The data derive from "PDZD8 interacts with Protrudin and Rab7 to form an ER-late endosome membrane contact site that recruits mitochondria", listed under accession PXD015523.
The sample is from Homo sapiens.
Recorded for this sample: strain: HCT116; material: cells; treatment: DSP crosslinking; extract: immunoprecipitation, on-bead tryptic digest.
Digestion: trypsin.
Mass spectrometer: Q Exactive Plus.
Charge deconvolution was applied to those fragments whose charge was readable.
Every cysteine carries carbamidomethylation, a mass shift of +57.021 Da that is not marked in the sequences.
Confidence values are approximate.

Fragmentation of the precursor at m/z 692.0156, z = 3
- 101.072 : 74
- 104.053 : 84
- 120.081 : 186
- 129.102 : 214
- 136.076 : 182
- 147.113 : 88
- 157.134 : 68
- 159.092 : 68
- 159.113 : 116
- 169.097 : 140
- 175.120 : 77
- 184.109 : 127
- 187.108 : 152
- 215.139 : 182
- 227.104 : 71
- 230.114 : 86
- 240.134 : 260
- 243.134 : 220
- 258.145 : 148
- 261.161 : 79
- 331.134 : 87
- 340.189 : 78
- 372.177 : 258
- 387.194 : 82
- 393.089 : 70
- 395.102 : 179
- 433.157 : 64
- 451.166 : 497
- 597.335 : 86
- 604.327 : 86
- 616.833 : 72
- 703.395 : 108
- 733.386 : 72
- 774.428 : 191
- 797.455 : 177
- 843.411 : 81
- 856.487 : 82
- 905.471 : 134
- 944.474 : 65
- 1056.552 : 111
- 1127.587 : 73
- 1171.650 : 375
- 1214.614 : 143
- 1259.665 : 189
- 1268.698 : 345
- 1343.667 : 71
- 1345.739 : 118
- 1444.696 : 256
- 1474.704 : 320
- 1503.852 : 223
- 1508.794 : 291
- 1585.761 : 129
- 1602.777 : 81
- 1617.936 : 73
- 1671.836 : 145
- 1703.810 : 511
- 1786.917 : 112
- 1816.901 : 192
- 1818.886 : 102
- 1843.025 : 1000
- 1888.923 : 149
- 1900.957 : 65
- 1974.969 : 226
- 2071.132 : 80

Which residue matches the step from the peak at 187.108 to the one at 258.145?
Delta = 71.037; match: alanine (A) (residue mass 71.037).

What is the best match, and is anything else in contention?
VSALTQMESACVSIHEALK (confident)

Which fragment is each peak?
y15 1703.810, y13 1474.704, b3-18 240.134, y18 1974.969, y1-18 129.102, y16 1816.901, y7 797.455, b2 187.108, b3 258.145, y11 1214.614, b2-18 169.097, a2 159.113, y9 1056.552, y1 147.113, y5 597.335, immonium M 104.053, y14 1602.777, y15-18(2+) 843.411, immonium Q 101.072, y10 1127.587, y12 1343.667, y17(2+) 944.474

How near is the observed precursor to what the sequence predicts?
The calculated m/z comes out at 692.0151, for an error of +0.7 ppm.

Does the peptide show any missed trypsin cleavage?
There are none.

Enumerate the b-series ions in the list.
b2 and b3.

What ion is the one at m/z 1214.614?
You are looking at y11 at m/z 1214.614, which corresponds to the last 11 residues (SACVSIHEALK), charge 1+.